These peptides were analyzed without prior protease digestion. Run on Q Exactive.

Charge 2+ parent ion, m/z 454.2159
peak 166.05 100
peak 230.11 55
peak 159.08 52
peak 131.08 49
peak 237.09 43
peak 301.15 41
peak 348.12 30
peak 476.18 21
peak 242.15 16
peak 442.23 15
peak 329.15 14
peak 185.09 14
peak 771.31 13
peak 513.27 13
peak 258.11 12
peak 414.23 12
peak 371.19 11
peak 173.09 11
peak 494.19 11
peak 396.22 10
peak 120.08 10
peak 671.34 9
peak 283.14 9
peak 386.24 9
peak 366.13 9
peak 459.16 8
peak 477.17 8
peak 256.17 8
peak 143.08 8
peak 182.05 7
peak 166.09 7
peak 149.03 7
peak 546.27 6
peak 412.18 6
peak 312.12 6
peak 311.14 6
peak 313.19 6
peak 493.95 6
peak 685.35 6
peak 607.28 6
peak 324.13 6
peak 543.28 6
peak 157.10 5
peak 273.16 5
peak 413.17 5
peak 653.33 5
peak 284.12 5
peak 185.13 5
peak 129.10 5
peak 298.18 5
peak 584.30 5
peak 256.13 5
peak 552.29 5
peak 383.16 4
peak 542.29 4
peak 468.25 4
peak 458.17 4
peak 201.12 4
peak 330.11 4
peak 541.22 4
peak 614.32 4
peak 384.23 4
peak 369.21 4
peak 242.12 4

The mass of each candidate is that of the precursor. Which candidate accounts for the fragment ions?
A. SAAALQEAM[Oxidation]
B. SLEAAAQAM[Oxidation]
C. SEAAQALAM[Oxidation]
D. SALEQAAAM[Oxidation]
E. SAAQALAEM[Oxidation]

SAAALQEAM[Oxidation], labeled A.

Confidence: secure
Annotation: 131.08 (a2), 143.08 (int AA), 159.08 (b2), 166.05 (y1), 173.09 (y2-CH4SO), 185.13 (int AL), 230.11 (b3), 237.09 (y2), 242.15 (int LQ), 256.17 (int AAL), 258.11 (int QE), 273.16 (a4), 283.14 (b4-H2O), 301.15 (b4), 311.14 (int QEA-H2O), 313.19 (int ALQ), 329.15 (int QEA), 348.12 (y3-H2O), 366.13 (y3), 371.19 (int LQE), 384.23 (int AALQ), 386.24 (a5), 396.22 (b5-H2O), 414.23 (b5), 442.23 (int ALQE), 476.18 (y4-H2O), 477.17 (y4-NH3), 494.19 (y4), 542.29 (b6), 543.28 (y5-CH4SO), 607.28 (y5), 614.32 (y6-CH4SO), 653.33 (b7-H2O), 671.34 (b7), 685.35 (y7-CH4SO)